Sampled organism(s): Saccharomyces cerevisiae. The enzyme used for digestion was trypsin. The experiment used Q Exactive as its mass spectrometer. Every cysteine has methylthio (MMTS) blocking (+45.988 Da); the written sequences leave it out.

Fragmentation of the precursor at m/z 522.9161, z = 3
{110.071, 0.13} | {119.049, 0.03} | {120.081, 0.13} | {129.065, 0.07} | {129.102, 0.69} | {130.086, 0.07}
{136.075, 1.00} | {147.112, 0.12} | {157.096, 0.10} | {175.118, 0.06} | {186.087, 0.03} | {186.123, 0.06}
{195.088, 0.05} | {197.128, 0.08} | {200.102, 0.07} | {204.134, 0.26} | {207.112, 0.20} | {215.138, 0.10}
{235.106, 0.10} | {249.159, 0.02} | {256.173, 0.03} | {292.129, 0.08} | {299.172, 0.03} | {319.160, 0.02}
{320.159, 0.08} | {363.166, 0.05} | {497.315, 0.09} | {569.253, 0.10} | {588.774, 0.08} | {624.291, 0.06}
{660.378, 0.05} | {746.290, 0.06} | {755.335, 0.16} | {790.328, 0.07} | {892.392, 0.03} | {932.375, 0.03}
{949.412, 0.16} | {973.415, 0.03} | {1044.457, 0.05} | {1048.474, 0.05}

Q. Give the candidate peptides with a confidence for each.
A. GVYAGAVGHWSYDGK, probability 0.99

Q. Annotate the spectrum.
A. 110.071 is imm. H, 129.065 is internal-AG, 129.102 is a2, 130.086 is y1-NH3, 136.075 is imm. Y, 147.112 is y1, 157.096 is b2, 186.123 is y2-H2O, 195.088 is internal-GH, 200.102 is internal-AGA, 204.134 is y2, 207.112 is internal-YA-CO, 235.106 is internal-YA, 292.129 is internal-YAG, 299.172 is internal-AGAV, 319.160 is y3, 320.159 is b3, 363.166 is internal-YAGA, 569.253 is y5, 588.774 is y11^2, 624.291 is y12^2, 755.335 is y6, 892.392 is y7, 949.412 is y8, 1048.474 is y9

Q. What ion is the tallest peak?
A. Ion: imm. Y. m/z: 136.075. Corresponds to the immonium ion of tyrosine.

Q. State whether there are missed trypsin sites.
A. Zero missed sites.